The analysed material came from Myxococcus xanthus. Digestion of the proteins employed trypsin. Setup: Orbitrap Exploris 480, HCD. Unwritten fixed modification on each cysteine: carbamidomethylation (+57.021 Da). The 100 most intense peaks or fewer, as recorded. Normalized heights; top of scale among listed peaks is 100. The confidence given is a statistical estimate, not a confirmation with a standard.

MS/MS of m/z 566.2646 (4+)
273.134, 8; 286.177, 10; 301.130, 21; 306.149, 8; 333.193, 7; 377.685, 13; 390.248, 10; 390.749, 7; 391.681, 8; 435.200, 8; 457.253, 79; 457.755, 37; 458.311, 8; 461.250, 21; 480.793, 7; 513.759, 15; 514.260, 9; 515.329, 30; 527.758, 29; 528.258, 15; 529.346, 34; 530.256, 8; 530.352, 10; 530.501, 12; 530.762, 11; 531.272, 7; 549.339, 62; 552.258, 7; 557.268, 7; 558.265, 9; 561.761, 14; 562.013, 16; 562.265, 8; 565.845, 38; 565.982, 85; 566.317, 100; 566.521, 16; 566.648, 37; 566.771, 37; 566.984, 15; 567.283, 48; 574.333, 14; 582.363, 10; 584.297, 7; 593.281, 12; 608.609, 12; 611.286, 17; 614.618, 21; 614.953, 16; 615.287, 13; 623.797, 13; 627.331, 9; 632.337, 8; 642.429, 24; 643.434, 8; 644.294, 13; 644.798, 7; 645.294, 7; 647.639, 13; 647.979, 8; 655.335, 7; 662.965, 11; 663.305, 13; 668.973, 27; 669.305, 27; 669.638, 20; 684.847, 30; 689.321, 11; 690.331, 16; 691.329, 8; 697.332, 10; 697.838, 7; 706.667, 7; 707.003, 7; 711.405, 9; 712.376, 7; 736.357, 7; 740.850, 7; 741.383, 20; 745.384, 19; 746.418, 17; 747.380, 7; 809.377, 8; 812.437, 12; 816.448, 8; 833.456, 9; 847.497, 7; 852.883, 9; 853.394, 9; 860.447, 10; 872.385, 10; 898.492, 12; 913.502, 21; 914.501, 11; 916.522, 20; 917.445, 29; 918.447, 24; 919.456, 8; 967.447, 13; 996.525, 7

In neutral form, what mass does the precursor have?
From (m/z − 1.00728) × 4 we get 2261.029 Da.

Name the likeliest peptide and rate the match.
GSIYHSHSFDATM[+15.9949]THIAGWK
Confidence in the match: 0.99

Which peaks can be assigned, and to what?
333.193 (y2); 461.250 (y4); 574.333 (y5); 711.405 (y6); 812.437 (y7); 530.762 (y9^2); 623.797 (y11^2); 697.332 (y12^2); 740.850 (y13^2); 809.377 (y14^2); 852.883 (y15^2); 614.618 (y16^3); 668.973 (y17^3); 706.667 (y18^3); 558.265 (b5); 391.681 (b7^2); 435.200 (b8^2); 996.525 (y9-CH4SO); 557.268 (y10-H2O^2); 561.761 (parent-H2O^4); 562.013 (parent-NH3^4); 562.265 (parent-NH3^4 isotope); 614.953 (y16^3 isotope); 615.287 (y16^3 2nd isotope); 669.305 (y17^3 isotope); 669.638 (y17^3 2nd isotope); 697.838 (y12^2 isotope); 707.003 (y18^3 isotope)

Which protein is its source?
3-methyl-2-oxobutanoate dehydrogenase (BHS09_22600, A0AAE6KTN0), residues 117 to 136; it is shared, with other genes numbering 2.

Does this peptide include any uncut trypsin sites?
Count: 0.

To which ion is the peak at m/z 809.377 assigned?
m/z 809.377: y14^2, the last 14 residues (HSFDATMTHIAGWK), charge 2+.

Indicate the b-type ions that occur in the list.
b5, b7 and b8.